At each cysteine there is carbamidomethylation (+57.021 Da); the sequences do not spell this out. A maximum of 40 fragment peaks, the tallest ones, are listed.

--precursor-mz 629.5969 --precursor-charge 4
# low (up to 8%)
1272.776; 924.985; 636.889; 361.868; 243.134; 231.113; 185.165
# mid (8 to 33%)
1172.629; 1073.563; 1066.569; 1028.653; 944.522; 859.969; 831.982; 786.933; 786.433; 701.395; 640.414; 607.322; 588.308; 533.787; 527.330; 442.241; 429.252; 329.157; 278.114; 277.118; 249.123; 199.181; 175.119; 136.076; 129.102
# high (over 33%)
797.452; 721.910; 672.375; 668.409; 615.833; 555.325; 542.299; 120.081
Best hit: RGDLIIEFEVIFPERIPQTSR
Match probability: 99%
Error: -0.4 ppm
Share of listed intensity explained: 88%
Source protein: DnaJ homolog subfamily B member 1 (DNAJB1, P25685)
Species: Homo sapiens
Peak identities:
120.081	imm(F)
175.119	y1
243.134	IE internal
249.123	EF-28 internal
277.118	EF internal
329.157	b3
361.868	y9^3
429.252	y7^2
442.241	b4
527.330	a5
533.787	y9-17^2
542.299	y9^2
555.325	b5
588.308	y5
607.322	y10-17^2
615.833	y10^2
640.414	a6
668.409	b6
672.375	y11^2
701.395	y6
721.910	y12^2
786.433	y13^2
786.933	y13^2 13C
797.452	b7
859.969	y14^2
944.522	b8
1066.569	y9-17
1073.563	b9
1172.629	b10

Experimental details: The sample was sourced from Homo sapiens. The digesting enzyme was trypsin. Fragmentation was done with HCD.